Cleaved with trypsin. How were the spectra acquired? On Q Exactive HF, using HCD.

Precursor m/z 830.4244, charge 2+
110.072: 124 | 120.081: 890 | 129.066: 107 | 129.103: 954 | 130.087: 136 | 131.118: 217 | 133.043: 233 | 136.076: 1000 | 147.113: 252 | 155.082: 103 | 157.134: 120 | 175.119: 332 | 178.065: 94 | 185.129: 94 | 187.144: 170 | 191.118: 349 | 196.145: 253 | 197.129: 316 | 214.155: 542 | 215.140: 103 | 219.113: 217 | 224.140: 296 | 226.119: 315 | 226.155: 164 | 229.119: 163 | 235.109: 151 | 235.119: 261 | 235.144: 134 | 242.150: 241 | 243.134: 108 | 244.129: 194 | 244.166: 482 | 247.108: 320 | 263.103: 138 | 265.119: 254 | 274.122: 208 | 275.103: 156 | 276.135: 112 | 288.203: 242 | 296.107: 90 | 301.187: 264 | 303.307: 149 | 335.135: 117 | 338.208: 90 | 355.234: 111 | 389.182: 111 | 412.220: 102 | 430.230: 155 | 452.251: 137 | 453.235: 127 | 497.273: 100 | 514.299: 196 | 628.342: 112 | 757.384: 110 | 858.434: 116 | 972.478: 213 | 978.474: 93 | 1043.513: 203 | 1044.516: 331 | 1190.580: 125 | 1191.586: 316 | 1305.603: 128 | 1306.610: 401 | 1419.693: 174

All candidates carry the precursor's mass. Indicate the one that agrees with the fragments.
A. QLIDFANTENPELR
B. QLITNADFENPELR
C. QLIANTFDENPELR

A = QLIDFANTENPELR. Number of matched b and y ions: 12 for A, 8 for B and 8 for C.

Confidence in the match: 0.99
Ions assigned: 120.081 = Imm-F, 175.119 = y1, 214.155 = a2, 224.140 = b2-H2O, 242.150 = b2, 288.203 = y2, 338.208 = b3-NH3, 355.234 = b3, 452.251 = b4-H2O, 453.235 = b4-NH3, 497.273 = y4-NH3, 514.299 = y4, 628.342 = y5, 757.384 = y6, 858.434 = y7, 972.478 = y8, 1043.513 = y9, 1190.580 = y10, 1305.603 = y11